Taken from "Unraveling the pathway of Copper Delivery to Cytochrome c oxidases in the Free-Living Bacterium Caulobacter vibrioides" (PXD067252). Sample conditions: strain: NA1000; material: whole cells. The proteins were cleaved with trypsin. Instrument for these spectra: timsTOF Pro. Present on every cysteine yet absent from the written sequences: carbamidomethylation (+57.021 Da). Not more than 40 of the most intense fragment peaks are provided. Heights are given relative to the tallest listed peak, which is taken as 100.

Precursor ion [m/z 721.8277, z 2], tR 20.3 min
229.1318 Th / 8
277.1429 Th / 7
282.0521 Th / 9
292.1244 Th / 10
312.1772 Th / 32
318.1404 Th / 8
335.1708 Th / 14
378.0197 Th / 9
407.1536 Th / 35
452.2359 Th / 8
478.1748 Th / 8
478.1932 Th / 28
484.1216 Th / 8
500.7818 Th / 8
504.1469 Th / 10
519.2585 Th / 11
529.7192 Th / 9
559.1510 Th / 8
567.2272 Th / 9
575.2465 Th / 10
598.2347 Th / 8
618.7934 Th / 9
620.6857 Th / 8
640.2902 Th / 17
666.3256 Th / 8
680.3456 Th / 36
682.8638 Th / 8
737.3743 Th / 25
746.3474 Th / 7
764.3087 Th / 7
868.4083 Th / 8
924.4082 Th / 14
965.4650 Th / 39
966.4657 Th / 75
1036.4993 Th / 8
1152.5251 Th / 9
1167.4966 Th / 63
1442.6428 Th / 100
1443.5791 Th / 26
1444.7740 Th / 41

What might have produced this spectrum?
- YQDAPMGPGVDHR - 0.99

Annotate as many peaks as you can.
312.1772 is y(2), 680.3456 is y(6), 737.3743 is y(7), 868.4083 is y(8), 965.4650 is y(9), 1036.4993 is y(10), 640.2902 is y(12)++, 292.1244 is b(2), 407.1536 is b(3), 478.1932 is b(4), 575.2465 is b(5), 1442.6428 is parent